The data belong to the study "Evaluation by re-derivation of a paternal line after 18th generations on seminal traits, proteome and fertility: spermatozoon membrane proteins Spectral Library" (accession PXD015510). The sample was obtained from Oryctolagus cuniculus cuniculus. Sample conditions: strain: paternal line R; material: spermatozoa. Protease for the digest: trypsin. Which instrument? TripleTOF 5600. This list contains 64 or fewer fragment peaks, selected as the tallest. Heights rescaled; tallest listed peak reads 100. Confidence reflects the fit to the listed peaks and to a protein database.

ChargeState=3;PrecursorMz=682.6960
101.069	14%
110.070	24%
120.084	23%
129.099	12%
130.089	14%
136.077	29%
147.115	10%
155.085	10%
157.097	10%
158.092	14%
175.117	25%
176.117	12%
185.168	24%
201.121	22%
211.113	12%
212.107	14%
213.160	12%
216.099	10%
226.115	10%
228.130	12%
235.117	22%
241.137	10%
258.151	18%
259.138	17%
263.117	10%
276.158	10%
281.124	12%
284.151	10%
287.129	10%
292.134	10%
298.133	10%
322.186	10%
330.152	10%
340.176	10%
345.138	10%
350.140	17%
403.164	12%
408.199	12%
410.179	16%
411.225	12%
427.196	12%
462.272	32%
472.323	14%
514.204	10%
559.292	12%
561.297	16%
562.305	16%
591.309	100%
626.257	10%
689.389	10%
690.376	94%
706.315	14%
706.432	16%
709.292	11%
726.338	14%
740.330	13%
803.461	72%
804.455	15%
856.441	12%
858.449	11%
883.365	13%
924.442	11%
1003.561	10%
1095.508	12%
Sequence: LVGPGSTNETSSILVESVTR, high
Mods: none; Elemental formula: C86H148N24O33; Precursor mass error: +1.0 ppm; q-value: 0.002; Taxon: Oryctolagus cuniculus
Peak assignments:
y1: 175.117
y4: 462.272
y5: 591.309
y6: 690.376
y7: 803.461
b2: 213.160
y1-NH3: 158.092
y2-NH3: 259.138
int TNE: 345.138